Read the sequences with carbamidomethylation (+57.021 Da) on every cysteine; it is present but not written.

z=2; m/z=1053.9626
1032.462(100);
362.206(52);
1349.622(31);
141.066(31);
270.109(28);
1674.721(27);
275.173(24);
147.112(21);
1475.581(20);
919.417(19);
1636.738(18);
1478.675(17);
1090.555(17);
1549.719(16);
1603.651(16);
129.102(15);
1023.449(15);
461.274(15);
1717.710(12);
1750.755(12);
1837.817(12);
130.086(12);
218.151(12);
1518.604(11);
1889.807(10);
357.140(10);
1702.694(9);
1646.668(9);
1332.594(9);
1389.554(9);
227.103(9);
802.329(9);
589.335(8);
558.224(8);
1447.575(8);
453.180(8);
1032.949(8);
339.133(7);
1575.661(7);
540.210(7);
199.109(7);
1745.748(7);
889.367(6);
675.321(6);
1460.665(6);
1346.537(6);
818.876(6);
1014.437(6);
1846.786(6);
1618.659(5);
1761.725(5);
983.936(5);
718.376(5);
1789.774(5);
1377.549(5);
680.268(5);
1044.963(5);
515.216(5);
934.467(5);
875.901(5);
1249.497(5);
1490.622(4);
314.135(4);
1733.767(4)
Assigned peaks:
129.102: y1-H2O
130.086: y1-NH3
141.066: b1
147.112: y1
218.151: y2
270.109: b2
275.173: y3
339.133: b3-H2O
357.140: b3
362.206: y4
453.180: b4-H2O
461.274: y5
540.210: b5-H2O
558.224: b5
589.335: y6
675.321: y13++
718.376: y7
818.876: y16++
875.901: y17++
919.417: y18++
983.936: y19++
1044.963: p-H2O++
1090.555: y10
1332.594: y13-NH3
1349.622: y13
1389.554: b13
1460.665: y14-H2O
1478.675: y14
1518.604: b14
1549.719: y15
1618.659: a15
1636.738: y16
1646.668: b15
1733.767: y17-NH3
1745.748: b16
1837.817: y18
1889.807: b18
Sequence: [Carbamyl]-PESNSAEGSDRSEEQVSGAK (60%); alternatively anything else (40%)
Measured neutral mass: 2105.911 Da

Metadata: Sample: Mus musculus. The sample: material: liver; extract: carbamyl-lysine peptide immunoenrichment. Digested with trypsin. Spectra were acquired by HCD fragmentation; the instrument was Orbitrap Fusion Lumos.